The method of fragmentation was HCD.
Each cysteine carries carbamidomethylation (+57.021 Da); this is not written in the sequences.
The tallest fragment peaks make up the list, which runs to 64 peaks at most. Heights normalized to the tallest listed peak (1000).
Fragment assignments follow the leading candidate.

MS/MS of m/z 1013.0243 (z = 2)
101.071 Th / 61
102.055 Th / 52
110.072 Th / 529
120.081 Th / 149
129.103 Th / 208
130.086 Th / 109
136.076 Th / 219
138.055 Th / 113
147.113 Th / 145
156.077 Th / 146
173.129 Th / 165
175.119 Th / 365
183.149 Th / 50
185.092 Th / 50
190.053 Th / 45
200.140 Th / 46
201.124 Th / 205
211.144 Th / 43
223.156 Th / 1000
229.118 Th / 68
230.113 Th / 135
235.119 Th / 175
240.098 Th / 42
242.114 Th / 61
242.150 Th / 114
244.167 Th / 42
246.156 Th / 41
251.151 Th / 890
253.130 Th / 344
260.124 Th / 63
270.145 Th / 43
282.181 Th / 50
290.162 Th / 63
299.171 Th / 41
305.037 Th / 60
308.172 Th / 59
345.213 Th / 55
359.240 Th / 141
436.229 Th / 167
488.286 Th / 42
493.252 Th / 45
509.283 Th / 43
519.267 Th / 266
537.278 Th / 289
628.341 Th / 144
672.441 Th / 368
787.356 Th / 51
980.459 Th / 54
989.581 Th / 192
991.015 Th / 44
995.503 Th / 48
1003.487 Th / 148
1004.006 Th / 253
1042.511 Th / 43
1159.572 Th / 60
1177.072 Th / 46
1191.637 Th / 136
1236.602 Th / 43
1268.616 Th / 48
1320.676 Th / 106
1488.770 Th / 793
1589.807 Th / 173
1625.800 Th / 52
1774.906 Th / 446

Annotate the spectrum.
- y1, 175.119
- y2, 246.156
- y3, 359.240
- y4, 488.286
- y8, 989.581
- y10, 1191.637
- y11, 1320.676
- y13, 1488.770
- y14, 1589.807
- y16, 1774.906
- b2, 251.151
- b3, 308.172
- b4, 436.229
- b5, 537.278
- b3-H2O, 290.162
- b5-H2O, 519.267
- a2, 223.156
- a5, 509.283
- int. QT, 230.113
- int. QL, 242.150
- int. TPA, 270.145
- int. IGQ, 299.171
- immonium Q, 101.071
- immonium E, 102.055
- immonium H, 110.072
- immonium F, 120.081

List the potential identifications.
1) HIGQTPAESDFQLLEIAR 99%

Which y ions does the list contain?
y1, y2, y3, y4, y8, y10, y11, y13, y14 and y16.

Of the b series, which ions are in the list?
b2, b3, b4 and b5.

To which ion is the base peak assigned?
m/z 223.156 represents a2, namely the first 2 residues (HI), charge 1+, minus CO.

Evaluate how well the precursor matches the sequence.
+0.7 ppm, based on a calculated m/z of 1013.0236.